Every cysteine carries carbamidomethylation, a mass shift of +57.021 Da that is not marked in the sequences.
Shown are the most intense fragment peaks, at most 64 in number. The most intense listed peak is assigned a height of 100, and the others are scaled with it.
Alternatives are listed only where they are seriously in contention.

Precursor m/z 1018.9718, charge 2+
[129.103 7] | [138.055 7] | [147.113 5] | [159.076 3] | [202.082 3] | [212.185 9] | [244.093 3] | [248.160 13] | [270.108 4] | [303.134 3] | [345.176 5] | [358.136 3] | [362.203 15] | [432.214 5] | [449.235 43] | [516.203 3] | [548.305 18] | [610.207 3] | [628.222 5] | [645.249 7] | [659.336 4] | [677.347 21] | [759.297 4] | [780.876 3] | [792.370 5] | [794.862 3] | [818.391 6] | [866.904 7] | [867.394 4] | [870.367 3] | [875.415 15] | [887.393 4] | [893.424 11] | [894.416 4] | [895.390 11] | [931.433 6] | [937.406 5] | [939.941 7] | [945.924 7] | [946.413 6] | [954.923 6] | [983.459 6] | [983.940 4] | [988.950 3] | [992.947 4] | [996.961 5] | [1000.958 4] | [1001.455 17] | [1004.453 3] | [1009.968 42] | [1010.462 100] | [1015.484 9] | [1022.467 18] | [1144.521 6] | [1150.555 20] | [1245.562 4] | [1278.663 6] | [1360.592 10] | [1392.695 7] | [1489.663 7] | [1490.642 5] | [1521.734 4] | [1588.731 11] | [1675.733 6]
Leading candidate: ASENNENKKETDEVSNTK (confidence 99%)
Modified residues: none
Chemical formula: C80H133N25O37
Theoretical neutral mass: 2035.9294 Da
Explained intensity: 86%
Backbone bonds with an ion: 17 of 17
Protein match: Protein PRRC2C (PRRC2C, Q9Y520)
Protein positions: 357-374
Protein's organism: Homo sapiens
Order not fixed by the main ion series: none
Fragment annotation: 147.113 [y1]; 248.160 [y2]; 362.203 [y3]; 449.235 [y4]; 548.305 [y5]; 677.347 [y6]; 792.370 [y7]; 893.424 [y8]; 1022.467 [y9]; 1150.555 [y10]; 1278.663 [y11]; 1392.695 [y12]; 1521.734 [y13]; 818.391 [y14²⁺]; 875.415 [y15²⁺]; 939.941 [y16²⁺]; 983.459 [y17²⁺]; 159.076 [b2]; 516.203 [b5]; 645.249 [b6]; 759.297 [b7]; 887.393 [b8]; 1015.484 [b9]; 1144.521 [b10]; 1245.562 [b11]; 1360.592 [b12]; 1489.663 [b13]; 1588.731 [b14]; 794.862 [b14²⁺]; 1675.733 [b15]; 895.390 [b16²⁺]; 945.924 [b17²⁺]; 129.103 [y1-H2O]; 345.176 [y3-NH3]; 432.214 [y4-NH3]; 659.336 [y6-H2O]; 1004.453 [y9-H2O]; 866.904 [y15-NH3²⁺]; 931.433 [y16-NH3²⁺]; 270.108 [b3-H2O]; 628.222 [b6-NH3]; 870.367 [b8-NH3]; 937.406 [b17-NH3²⁺]; 1009.968 [parent-H2O²⁺]; 1010.462 [parent-NH3²⁺]; 202.082 [internal SN]; 244.093 [internal EN]; 358.136 [internal ENN]

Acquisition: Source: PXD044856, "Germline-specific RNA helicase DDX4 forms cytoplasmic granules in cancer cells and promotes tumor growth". The biological source of the sample is Homo sapiens. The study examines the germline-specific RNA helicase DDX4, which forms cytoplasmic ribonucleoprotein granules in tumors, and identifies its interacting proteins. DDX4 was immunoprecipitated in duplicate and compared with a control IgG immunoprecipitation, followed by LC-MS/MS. Sample conditions: treatment: anti-DDX4 immunoprecipitation; extract: immunoprecipitate. The digest was prepared with trypsin. Measured on LTQ Orbitrap Elite (HCD).